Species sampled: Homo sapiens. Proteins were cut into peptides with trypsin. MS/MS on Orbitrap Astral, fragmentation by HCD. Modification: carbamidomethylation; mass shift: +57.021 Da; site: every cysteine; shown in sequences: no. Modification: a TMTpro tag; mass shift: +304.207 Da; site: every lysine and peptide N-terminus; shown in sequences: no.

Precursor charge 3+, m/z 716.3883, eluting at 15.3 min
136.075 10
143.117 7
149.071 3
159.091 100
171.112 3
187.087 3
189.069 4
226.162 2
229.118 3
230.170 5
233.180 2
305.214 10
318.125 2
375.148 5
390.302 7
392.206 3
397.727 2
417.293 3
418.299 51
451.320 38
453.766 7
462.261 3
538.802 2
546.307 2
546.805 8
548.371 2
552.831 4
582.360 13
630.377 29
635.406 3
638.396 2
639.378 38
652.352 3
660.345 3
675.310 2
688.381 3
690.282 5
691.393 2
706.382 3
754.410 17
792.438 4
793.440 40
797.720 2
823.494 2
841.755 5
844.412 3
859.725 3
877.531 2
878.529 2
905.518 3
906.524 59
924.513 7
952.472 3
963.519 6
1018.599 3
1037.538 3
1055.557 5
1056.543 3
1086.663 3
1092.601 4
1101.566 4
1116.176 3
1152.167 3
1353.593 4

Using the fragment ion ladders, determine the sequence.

The precursor has m/z 716.3883 and charge 3+, which gives a neutral mass of 2146.143 Da.

Beginning at water plus a proton (19.018), read the y ions from the C-terminus:
y1 451.320: +432.302 = K(+304.21)
y2 582.360: +131.040 = M
y3 639.378: +57.018 = G
y4 754.410: +115.032 = D
y6 924.513: +170.103 = tentatively A + V, or G + L/I, order unknown
y7 1055.557: +131.044 = M
From: last y ion; to: whole peptide (MH+); difference: 1091.59 = residues left unassigned

b series from the N-terminal end, starting value H+ (1.007):
b1 418.299: +417.292 = L/I with the terminal +304.21
b3 630.377: +212.078 = tentatively D + P, order unknown
b4 793.440: +163.063 = Y
b5 906.524: +113.084 = L/I
b6 1092.601: +186.077 = W

Partial sequence: L[212.078]YLWM[170.103]DGMK. L is written for L/I.

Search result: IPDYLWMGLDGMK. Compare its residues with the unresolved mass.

Gap 212.078 -> PD (212.080)
Gap 170.103 -> GL (170.106)
The whole peptide comes to 2146.145 Da, against 2146.143 measured.

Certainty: 99%
Ion assignments:
- imm(Y), 136.075
- int GL-28, 143.117
- imm(W), 159.091
- int GL, 171.112
- int MG, 189.069
- y1(2+), 226.162
- int LD, 229.118
- cleaved tag, 305.214
- int WM, 318.125
- int WMG, 375.148
- a1, 390.302
- b1, 418.299
- y1, 451.320
- y2, 582.360
- b3, 630.377
- y3, 639.378
- int PDYLW, 675.310
- y4, 754.410
- b4, 793.440
- a5, 878.529
- b5, 906.524
- y6, 924.513
- y7-18, 1037.538
- y7, 1055.557
- b6, 1092.601